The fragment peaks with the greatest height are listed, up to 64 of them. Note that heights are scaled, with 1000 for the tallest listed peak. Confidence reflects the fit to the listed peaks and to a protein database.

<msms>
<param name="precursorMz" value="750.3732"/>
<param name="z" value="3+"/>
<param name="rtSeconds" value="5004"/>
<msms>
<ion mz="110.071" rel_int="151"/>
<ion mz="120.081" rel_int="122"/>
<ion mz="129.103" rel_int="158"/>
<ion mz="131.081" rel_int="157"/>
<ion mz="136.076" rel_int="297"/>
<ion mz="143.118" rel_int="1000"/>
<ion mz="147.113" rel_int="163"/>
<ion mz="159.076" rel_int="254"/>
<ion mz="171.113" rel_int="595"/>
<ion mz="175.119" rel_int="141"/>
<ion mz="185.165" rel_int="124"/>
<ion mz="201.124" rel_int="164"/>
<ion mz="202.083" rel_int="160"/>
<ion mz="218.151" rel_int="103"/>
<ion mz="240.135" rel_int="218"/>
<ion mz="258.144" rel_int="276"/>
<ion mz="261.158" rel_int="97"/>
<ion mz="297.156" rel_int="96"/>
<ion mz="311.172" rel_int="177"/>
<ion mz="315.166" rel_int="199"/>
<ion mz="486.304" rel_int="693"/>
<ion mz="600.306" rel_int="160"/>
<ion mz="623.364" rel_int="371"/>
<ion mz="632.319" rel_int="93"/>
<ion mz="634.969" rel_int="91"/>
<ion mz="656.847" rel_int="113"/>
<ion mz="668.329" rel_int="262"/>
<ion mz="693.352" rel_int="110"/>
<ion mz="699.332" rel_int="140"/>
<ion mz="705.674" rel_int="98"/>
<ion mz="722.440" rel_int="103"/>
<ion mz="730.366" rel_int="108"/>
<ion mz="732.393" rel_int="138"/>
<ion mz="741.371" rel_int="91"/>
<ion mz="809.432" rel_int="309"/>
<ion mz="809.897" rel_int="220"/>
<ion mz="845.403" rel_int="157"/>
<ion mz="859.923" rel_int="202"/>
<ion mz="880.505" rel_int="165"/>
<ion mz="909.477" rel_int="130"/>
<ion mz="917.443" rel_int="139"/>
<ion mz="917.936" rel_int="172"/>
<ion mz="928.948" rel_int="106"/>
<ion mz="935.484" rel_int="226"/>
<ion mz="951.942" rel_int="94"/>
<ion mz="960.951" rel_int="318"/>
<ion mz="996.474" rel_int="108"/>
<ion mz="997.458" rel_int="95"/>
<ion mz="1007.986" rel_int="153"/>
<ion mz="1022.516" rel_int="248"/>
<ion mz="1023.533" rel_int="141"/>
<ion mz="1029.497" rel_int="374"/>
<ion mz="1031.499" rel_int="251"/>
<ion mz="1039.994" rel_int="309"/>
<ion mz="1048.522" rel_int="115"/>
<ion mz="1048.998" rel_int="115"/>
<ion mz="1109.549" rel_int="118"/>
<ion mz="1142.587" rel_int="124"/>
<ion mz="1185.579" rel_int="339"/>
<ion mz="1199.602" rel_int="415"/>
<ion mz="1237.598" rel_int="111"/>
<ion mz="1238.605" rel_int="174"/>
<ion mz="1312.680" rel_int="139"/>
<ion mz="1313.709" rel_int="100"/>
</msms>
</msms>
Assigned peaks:
110.071: imm(H)
131.081: SA-CO internal
143.118: a(2)
159.076: SA internal
171.113: b(2)
175.119: y(1)
240.135: b(3)-H2O
258.144: b(3)
311.172: b(4)-H2O
486.304: y(4)
600.306: y(11)++
623.364: y(5)
656.847: y(12)++
730.366: y(13)++
859.923: y(16)++
880.505: y(8)
917.443: y(17)++
951.942: y(18)-H2O++
960.951: y(18)++
996.474: y(19)++
1007.986: y(20)-CH4SO++
1029.497: y(9)
1039.994: y(20)++
1142.587: y(10)
1199.602: y(11)
1312.680: y(12)
Best hit: AVSASDTGTM[+15.9949]LGLC[+45.9877]ASVHPLTR
Posterior probability: 90%
Other contenders: none
Elemental formula: C92H157N27O32S3; Monoisotopic mass: 2248.0650 Da; Cleavages seen: 14 of 21; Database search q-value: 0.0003; Precursor neutral mass: 2248.098 Da

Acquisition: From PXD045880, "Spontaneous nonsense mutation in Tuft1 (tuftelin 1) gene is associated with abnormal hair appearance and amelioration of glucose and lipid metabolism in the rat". The specimen is from Rattus norvegicus. Peptides were generated by digestion with trypsin. Data were collected with HCD fragmentation on Orbitrap Exploris 480.